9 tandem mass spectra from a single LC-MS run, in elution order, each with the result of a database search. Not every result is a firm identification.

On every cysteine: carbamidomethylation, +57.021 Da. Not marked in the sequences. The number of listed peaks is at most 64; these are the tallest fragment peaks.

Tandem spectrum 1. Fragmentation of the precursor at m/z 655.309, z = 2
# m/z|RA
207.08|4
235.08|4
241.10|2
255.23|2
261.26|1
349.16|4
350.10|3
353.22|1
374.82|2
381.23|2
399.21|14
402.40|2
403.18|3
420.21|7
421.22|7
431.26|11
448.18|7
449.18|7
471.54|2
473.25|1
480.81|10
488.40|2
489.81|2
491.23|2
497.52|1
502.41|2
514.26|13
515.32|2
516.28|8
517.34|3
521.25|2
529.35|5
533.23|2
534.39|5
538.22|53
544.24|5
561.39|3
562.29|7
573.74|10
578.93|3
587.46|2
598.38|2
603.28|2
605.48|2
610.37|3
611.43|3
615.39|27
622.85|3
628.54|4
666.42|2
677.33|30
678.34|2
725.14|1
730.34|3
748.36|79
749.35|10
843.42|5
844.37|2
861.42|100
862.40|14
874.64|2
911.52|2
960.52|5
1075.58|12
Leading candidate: YAN(+0.98)VIAYDHSR
Match probability: 99%
Elemental formula: C58H84N16O19 | Cleavages seen: 8 of 10 | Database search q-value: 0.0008 | Stretches of unproven order: H9-R11
Annotated peaks: 399.21 is y3 | 514.26 is y4 | 677.33 is y5 | 748.36 is y6 | 374.82 is y6(2+) | 861.42 is y7 | 960.52 is y8 | 480.81 is y8(2+) | 1075.58 is y9 | 538.22 is y9(2+) | 573.74 is y10(2+) | 235.08 is b2 | 350.10 is b3 | 449.18 is b4 | 562.29 is b5 | 911.52 is b8 | 730.34 is y6-18 | 843.42 is y7-18 | 544.24 is b5-18 | 615.39 is b6-18 | 207.08 is a2 | 421.22 is a4 | 534.39 is a5 | 431.26 is b4-18 or y7(2+) | 515.32 is y4 M+1 | 678.34 is y5 M+1 | 749.35 is y6 M+1 | 862.40 is y7 M+1

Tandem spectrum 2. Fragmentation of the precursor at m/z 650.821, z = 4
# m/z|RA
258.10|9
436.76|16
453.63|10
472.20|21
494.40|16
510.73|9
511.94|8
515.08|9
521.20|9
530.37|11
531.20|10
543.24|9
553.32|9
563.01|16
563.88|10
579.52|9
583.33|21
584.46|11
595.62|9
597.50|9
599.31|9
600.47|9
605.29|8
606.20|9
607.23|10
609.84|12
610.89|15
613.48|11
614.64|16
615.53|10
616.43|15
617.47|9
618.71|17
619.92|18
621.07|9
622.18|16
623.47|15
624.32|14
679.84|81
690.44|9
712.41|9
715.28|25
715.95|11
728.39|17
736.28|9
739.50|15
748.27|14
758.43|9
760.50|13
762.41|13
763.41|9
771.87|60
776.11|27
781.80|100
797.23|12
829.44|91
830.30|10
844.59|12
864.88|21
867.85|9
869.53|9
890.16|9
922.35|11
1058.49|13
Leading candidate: T(+27.99)KCLLNNADLAPHHPKDPVEM(+15.99)R
Match probability: 40%
Alternatives: (+27.99)-TKCLLNNADLAPHHPKDPVEM(+15.99)R 25%; TK(+27.99)CLLNNADLAPHHPKDPVEM(+15.99)R 15%
Annotated peaks under the best match: 762.41 is y6 | 679.84 is y11(2+) | 715.28 is y12(2+) | 771.87 is y13(2+) | 829.44 is y14(2+) | 864.88 is y15(2+) | 781.80 is y20(3+) | 258.10 is b2 | 758.43 is b6 | 472.20 is b8(2+) | 1058.49 is b9

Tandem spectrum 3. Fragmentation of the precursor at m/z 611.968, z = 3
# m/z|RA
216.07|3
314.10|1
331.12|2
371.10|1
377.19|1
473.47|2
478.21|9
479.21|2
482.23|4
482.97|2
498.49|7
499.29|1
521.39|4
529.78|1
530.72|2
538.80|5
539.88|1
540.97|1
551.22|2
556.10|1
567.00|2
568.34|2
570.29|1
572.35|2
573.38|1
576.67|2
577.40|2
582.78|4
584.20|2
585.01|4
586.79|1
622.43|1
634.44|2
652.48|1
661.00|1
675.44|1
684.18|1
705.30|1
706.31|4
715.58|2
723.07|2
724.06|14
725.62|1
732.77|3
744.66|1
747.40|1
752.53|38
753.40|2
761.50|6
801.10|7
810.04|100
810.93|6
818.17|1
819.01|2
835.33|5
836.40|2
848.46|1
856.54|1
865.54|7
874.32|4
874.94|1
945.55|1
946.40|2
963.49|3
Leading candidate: unidentified

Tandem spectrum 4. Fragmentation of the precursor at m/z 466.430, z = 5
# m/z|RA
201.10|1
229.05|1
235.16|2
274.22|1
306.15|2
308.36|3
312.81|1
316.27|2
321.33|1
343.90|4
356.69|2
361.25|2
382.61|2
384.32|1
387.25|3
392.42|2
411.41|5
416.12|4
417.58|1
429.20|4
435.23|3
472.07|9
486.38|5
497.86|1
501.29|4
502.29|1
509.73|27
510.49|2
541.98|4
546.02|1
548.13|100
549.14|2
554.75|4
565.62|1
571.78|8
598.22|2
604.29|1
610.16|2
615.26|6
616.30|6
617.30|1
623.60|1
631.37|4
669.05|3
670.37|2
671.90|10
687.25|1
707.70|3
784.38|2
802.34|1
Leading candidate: CLLNN(+0.98)ADLAPHHPKDPVEMR
Match probability: 50%
Alternatives: CLLN(+0.98)NADLAPHHPKDPVEMR 45%
Annotated peaks under the best match: 306.15 is y2 | 435.23 is y3 | 631.37 is y5 | 486.38 is y8(2+) | 671.90 is y11(2+) | 472.07 is y12(3+) | 509.73 is y13(3+) | 548.13 is y14(3+) | 387.25 is b3 | 501.29 is b4 | 598.22 is b5-18 | 502.29 is b4 M+1

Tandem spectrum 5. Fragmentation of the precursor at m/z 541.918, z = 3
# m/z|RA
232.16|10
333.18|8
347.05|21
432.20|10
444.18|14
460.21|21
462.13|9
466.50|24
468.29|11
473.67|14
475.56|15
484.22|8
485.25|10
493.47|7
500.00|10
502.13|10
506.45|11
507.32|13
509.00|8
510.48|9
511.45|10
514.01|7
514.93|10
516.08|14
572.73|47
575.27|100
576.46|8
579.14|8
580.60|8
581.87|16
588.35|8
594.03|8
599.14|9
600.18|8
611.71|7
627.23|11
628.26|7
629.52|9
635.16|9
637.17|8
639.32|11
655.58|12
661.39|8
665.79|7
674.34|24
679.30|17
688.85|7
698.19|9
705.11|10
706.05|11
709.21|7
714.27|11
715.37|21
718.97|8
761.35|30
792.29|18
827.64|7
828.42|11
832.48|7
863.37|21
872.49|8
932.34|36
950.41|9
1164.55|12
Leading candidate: EGFQGCLASVDLN(+0.98)GR
Match probability: 98%
Elemental formula: C67H106N20O25S | Cleavages seen: 9 of 14 | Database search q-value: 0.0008 | Stretches of unproven order: E1-Q4, G5-C6, G14-R15
Annotated peaks: 232.16 is y2 | 347.05 is y3 | 460.21 is y4 | 575.27 is y5 | 674.34 is y6 | 761.35 is y7 | 832.48 is y8 | 581.87 is y11(2+) | 462.13 is b4 | 679.30 is b6 | 792.29 is b7 | 863.37 is b8 | 432.20 is b8(2+) | 950.41 is b9 | 475.56 is b9(2+) | 1164.55 is b11 | 639.32 is b12(2+) | 572.73 is y11-18(2+) | 444.18 is b4-18 | 932.34 is b9-18 | 576.46 is y5 M+1

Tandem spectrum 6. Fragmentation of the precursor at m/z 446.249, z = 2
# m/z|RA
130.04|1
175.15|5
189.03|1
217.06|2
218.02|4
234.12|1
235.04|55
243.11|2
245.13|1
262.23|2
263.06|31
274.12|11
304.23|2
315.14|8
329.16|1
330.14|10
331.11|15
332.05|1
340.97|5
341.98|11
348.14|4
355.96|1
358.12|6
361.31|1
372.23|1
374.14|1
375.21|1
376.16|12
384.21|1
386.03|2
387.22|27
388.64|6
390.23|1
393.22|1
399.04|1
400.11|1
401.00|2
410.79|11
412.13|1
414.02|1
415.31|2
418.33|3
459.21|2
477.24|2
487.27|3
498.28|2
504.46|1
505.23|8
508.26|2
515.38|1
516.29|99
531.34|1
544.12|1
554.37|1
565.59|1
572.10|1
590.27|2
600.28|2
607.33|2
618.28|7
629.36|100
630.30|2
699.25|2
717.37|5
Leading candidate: N(+0.98)FIELVR
Match probability: 99%
Elemental formula: C41H66N10O12 | Cleavages seen: 6 of 6 | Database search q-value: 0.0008 | Stretches of unproven order: none
Annotated peaks: 175.15 is y1 | 274.12 is y2 | 387.22 is y3 | 516.29 is y4 | 629.36 is y5 | 315.14 is y5(2+) | 388.64 is y6(2+) | 263.06 is b2 | 376.16 is b3 | 505.23 is b4 | 618.28 is b5 | 717.37 is b6 | 498.28 is y4-18 | 358.12 is b3-18 | 487.27 is b4-18 | 699.25 is b6-18 | 235.04 is a2 | 348.14 is a3 | 477.24 is a4 | 590.27 is a5 | 630.30 is y5 M+1

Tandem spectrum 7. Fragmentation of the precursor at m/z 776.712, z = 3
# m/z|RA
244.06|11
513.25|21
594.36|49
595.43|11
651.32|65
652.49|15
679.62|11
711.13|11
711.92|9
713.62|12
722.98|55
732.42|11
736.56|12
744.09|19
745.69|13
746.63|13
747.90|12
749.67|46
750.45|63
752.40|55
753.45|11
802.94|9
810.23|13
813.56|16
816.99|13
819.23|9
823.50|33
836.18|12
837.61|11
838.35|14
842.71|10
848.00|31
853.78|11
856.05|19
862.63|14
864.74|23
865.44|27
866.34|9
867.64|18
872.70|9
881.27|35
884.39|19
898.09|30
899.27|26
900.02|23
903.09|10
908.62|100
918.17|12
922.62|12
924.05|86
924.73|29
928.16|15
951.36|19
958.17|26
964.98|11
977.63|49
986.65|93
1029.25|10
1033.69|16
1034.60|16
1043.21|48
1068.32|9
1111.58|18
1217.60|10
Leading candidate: DQIGVSGGVASFVCQATGD(-18.01)PKPR
Match probability: 50%
Alternatives: DQIGVSGGVASFVCQAT(-18.01)GDPKPR 35%
Annotated peaks under the best match: 594.36 is y5 | 651.32 is y6 | 752.40 is y7 | 823.50 is y8 | 951.36 is y9 | 1111.58 is y10 | 679.62 is y12(2+) | 722.98 is y13(2+) | 908.62 is y18(2+) | 958.17 is y19(2+) | 986.65 is y20(2+) | 1043.21 is y21(2+) | 244.06 is b2 | 513.25 is b5 | 884.39 is b10 | 1217.60 is b13 | 964.98 is b20(2+) | 1029.25 is b21(2+) | 856.05 is y17-18(2+) | 977.63 is y20-18(2+) | 595.43 is y5 M+1 | 652.49 is y6 M+1

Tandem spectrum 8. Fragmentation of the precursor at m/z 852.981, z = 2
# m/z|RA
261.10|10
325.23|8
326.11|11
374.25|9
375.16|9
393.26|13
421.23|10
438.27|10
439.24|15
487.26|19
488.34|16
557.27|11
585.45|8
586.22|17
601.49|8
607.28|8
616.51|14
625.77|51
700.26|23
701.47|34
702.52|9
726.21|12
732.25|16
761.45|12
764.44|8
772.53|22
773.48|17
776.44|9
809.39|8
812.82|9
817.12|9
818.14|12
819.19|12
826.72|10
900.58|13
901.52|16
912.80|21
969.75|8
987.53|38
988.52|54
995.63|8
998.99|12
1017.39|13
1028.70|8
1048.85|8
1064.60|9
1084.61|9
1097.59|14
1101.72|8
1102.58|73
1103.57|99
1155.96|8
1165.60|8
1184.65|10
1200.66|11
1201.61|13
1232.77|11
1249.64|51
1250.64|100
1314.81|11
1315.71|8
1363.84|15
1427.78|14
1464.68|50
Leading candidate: QLTIFNSQ(+0.98)ATIIIGGK
Match probability: 70%
Alternatives: QLTIFN(+0.98)SQATIIIGGK 25%
Annotated peaks under the best match: 261.10 is y3 | 374.25 is y4 | 487.26 is y5 | 701.47 is y7 | 772.53 is y8 | 901.52 is y9 | 988.52 is y10 | 1102.58 is y11 | 1249.64 is y12 | 625.77 is y12(2+) | 1084.61 is y11-18 | 616.51 is y12-18(2+) | 325.23 is b3-18 | 326.11 is b3-17 | 438.27 is b4-18 | 439.24 is b4-17 | 585.45 is b5-18 | 586.22 is b5-17 | 700.26 is b6-17 | 987.53 is b9-17 | 1200.66 is b11-18 | 1201.61 is b11-17 | 1427.78 is b13-17 | 776.44 is a7 | 702.52 is y7 M+1

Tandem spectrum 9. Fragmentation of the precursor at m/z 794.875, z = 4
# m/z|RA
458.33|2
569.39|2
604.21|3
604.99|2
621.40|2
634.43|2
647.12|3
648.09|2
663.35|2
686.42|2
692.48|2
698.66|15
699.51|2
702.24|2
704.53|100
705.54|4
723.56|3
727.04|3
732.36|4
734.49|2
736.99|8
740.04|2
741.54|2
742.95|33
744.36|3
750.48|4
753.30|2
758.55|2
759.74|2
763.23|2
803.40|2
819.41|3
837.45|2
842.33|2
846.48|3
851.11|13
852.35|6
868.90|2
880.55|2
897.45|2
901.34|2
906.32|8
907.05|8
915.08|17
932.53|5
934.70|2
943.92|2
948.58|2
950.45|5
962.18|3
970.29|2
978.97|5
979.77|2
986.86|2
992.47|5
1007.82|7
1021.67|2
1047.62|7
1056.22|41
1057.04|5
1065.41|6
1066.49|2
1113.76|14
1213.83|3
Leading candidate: LSQEYESIDPGQQFTWEHSNLEANKPK with an M+1 precursor
Match probability: 60%
Alternatives: LSQEYESIDPGQ(+0.98)QFTWEHSNLEANKPK 15%; LSQEYESIDPGQQ(+0.98)FTWEHSNLEANKPK 5%
Annotated peaks under the best match: 851.11 is y14(2+) | 915.08 is y15(2+) | 978.97 is y16(2+) | 1056.22 is y18(2+) | 704.53 is y18(3+) | 1113.76 is y19(2+) | 742.95 is y19(3+) | 1213.83 is y21(2+) | 907.05 is y23(3+) | 458.33 is b4 | 621.40 is b5 | 750.48 is b6 | 950.45 is b8 | 1065.41 is b9 | 732.36 is b6-18 | 819.41 is b7-18 | 932.53 is b8-18 | 906.32 is y15-18(2+) or y15-17(2+) | 1066.49 is b9 M+1

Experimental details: The study covers Mus musculus and Rattus norvegicus. Recorded for this sample: material: brain membrane fraction; treatment: affinity purification with anti-PTPRS; method: Orbitrap Elite, CID top10. Digestion: trypsin. For these spectra the fragmentation method was CID. The fragment scans are low resolution (about ±0.5 m/z).